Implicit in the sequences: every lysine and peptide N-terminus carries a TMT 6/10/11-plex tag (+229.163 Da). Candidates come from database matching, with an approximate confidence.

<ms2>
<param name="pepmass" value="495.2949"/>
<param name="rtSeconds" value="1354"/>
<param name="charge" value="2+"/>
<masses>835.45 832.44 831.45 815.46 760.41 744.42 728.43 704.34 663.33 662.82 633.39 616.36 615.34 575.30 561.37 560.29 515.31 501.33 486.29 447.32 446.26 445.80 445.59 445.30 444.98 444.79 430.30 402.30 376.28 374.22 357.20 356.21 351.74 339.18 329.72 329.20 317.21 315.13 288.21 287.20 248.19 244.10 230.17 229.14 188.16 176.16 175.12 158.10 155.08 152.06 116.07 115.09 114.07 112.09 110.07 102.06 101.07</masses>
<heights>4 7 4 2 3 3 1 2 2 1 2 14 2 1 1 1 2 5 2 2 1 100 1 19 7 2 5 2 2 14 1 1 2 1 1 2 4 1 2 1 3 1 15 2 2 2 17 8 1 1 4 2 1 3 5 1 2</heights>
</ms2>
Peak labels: 175.12: y(1) +R, 374.22: y(3) +QA, 560.29: y(5) +AD, 317.21: b(1) +S, 430.30: b(2) +I, 501.33: b(3) +A, 616.36: b(4) +D, 744.42: b(5) +Q, 815.46: b(6) +A, 158.10: y(1)-NH3, 229.14: y(2)-NH3, 356.21: y(3)-H2O, 357.20: y(3)-NH3, 402.30: a(2), 486.29: prec-H2O++, 315.13: ADQ internal, 101.07: imm. Q, 112.09: imm. R-NH3, 230.17: cleaved tag
Top hit: SIADQAR
Reliability: strong, 90%
Mods: only the fixed ones
Mass error: +25.0 ppm
Cleavages seen: 6 of 6
Neutral mass: 988.575 Da

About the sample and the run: Proteins were proteolysed with trypsin. Fragmentation by HCD.